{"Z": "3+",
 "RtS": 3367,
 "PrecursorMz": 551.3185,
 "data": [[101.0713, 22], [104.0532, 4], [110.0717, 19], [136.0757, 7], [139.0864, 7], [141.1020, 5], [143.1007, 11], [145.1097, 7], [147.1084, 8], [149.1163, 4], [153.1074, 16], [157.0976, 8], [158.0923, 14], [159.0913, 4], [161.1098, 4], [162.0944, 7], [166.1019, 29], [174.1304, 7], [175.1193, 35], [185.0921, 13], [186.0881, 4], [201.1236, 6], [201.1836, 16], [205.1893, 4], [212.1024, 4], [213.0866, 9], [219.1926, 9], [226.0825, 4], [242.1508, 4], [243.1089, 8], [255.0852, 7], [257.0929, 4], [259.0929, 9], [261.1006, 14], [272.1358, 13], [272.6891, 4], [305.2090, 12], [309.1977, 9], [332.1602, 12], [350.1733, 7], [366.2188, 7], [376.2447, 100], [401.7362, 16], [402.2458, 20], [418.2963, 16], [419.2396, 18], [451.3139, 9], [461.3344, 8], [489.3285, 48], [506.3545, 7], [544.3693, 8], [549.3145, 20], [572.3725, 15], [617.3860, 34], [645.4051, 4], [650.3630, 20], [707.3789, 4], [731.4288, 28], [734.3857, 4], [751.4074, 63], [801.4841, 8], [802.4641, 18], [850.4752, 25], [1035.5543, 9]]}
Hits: unassigned

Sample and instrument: The protease used was trypsin. Tandem mass spectra were obtained on Q Exactive.